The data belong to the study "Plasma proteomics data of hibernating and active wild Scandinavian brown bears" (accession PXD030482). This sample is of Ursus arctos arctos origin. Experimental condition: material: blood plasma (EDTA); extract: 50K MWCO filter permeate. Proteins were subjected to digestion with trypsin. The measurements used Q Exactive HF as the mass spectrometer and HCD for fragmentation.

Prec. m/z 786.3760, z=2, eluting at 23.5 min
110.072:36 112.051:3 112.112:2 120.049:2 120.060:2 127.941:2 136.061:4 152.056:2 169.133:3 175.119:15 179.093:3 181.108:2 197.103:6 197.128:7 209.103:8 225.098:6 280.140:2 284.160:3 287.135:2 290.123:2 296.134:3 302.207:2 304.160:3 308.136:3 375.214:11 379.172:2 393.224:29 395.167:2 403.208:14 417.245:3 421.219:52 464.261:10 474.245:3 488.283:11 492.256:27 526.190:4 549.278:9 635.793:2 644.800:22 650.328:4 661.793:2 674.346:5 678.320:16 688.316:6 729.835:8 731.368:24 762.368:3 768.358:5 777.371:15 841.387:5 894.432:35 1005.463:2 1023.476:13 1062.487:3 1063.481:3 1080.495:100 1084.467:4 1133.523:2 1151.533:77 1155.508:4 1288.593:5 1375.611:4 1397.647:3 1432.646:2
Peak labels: y_1 +R 175.119; y_2 +E 304.160; y_3 +L 417.245; y_4 +A 488.283; y_6 +GE 674.346; y_7 +G 731.368; y_8 +Y 894.432; y_9 +E 1023.476; y_10 +G 1080.495; y_11 +A 1151.533; y_12 +H 1288.593; y_12^2 644.800; y_13 +S 1375.611; y_13^2 688.316; y_14 +G 1432.646; b_2 +[Delta:H(2)C(2)]-IG 197.128; b_3 +S 284.160; b_4 +H 421.219; b_5 +A 492.256; b_6 +G 549.278; b_7 +E 678.320; b_8 +Y 841.387; b_11 +GGE 1084.467; b_12 +A 1155.508; y_2-17 287.135; y_9-18 1005.463; y_10-18 1062.487; y_11-18 1133.523; y_12-18^2 635.793; b_4-18 403.208; b_5-18 474.245; a_1 112.112; a_2 169.133; a_4 393.224; a_5 464.261; a_7 650.328; prec-18^2 777.371; HA-28 internal 181.108; SH-28 internal 197.103; HA internal 209.103; SH internal 225.098; SHA internal 296.134; HAGE internal 395.167; immonium H 110.072; y_10-18 13C 1063.481
Candidate: [Delta:H(2)C(2)]-IGSHAGEYGGEALER
ID confidence: probable, 85%
Other candidates: other - outside chance, 15%
Monoisotopic mass: 1570.7376 Da
Precursor error: -0.1 ppm
Matched intensity: 91%
Source protein: Hemoglobin subunit alpha (HBA, P68235)
Residues: 18-32
Observed mass: 1570.737 Da